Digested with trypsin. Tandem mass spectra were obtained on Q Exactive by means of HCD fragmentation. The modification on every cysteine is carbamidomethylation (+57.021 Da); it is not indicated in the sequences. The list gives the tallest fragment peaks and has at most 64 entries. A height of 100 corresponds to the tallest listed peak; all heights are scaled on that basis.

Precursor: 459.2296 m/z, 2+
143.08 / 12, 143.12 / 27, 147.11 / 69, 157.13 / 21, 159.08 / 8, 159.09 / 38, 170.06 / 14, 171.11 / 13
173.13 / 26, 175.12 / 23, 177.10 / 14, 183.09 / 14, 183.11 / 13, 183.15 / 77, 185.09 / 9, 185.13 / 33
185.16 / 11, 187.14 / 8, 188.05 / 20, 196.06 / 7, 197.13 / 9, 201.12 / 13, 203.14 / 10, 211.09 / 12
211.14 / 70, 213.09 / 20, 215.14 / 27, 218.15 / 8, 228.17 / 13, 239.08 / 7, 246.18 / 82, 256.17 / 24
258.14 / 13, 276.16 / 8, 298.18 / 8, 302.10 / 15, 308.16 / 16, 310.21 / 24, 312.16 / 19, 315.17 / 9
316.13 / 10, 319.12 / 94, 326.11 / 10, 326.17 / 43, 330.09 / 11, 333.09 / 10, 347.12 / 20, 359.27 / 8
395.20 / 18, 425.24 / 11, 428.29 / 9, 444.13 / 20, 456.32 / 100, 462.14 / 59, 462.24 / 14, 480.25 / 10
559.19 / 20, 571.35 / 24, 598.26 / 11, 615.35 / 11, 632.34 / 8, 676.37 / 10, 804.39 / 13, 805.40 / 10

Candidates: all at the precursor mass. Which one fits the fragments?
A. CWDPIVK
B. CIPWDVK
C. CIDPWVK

Option A. In terms of matched b and y ions, the counts are 8 for A, 2 for B and 2 for C.

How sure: 99%
Identified fragments: 147.11 y1, 159.09 Imm-W, 228.17 y2-18, 246.18 y2, 310.21 internal PIV, 319.12 a2, 326.17 internal DPI, 347.12 b2, 359.27 y3, 425.24 internal DPIV, 444.13 b3-18, 456.32 y4, 462.14 b3, 559.19 b4, 571.35 y5